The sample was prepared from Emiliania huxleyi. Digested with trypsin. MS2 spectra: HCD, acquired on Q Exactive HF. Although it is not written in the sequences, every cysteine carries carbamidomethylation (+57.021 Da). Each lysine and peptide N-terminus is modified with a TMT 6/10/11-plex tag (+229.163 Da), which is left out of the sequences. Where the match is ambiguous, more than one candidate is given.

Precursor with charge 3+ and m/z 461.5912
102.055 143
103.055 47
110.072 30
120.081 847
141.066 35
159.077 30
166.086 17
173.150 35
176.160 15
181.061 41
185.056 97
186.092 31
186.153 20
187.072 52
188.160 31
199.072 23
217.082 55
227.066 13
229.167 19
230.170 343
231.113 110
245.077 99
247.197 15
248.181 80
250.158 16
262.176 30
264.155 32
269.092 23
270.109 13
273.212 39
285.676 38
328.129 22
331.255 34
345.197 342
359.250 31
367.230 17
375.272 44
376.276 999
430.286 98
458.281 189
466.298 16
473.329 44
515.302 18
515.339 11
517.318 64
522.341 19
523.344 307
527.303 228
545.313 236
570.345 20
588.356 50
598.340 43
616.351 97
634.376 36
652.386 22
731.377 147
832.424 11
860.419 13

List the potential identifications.
DLSADEFK, confident

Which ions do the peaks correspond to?
mz,ion
376.276,y1
120.081,Imm-F
230.170,tag ion
345.197,b1
523.344,y2
545.313,b3
527.303,b3-H2O
458.281,b2
731.377,b5
102.055,Imm-E
245.077,DE internal
430.286,a2
616.351,b4
517.318,a3
217.082,DE-CO internal
187.072,AD internal
588.356,a4
598.340,b4-H2O
634.376,y3-H2O
141.066,SA-H2O internal
359.250,y1-NH3
262.176,y2^2+
159.077,SA internal
652.386,y3
860.419,b6
227.066,DE-H2O internal
832.424,a6

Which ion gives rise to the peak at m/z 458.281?
The peak at m/z 458.281 is the ion b2, which here means the first 2 residues (DL), charge 1+.